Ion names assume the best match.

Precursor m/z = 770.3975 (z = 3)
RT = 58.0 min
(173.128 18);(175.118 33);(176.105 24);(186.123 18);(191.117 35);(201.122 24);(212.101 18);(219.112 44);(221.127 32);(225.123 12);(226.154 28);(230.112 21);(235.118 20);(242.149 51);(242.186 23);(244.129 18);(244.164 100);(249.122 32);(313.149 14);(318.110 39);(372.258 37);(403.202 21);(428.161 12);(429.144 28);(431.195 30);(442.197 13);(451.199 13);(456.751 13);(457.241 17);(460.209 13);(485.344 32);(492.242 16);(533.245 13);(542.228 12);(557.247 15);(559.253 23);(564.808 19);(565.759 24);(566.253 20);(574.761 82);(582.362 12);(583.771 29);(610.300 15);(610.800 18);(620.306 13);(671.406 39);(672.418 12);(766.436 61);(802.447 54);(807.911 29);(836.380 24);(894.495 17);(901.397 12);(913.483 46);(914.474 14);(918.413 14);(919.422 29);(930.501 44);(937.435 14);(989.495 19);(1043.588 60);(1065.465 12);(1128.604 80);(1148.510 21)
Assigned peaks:
175.118: y1 +R
766.436: y6
894.495: y7 +Q
1128.604: y9 +PH
564.808: y9^2
807.911: y14^2
989.495: y17^2 +SYI
219.112: b2 +FA
191.117: a2
Plausible peptides:
#1 FALSYIGEDGKPHQPIMIHR (90%)
Modifications: none; Calculated monoisotopic mass: 2308.1787 Da; Error: -3.5 ppm; Cleavages seen: 7 of 19; Source protein: Threonine--tRNA ligase (thrS, A0A0K2G831); Location: 493-512; Taxon: Nitrospira moscoviensis; Neutral mass: 2308.171 Da
Likely also present: FTDKQSETQTVLQMADLKPK [z=3] - y2 244.164, b2 249.122, y3 372.258, y4 485.344, b4 492.242, y6 671.406, y7 802.447, b7 836.380, y8 930.501, y9 1043.588

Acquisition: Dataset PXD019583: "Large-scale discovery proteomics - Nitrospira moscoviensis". Origin (species): Nitrospira moscoviensis. Sample details: run type: fraction series; strain: M-1; genome: NZ_CP011801.1; material: cells; medium: NOB mineral salts medium with nitrite; setting: membrane bioreactor, steady state; extract: soluble protein fraction, high pH reversed-phase fractionated; fraction: high pH fraction 6. Protein digestion was performed with trypsin. Instrument used: Q Exactive.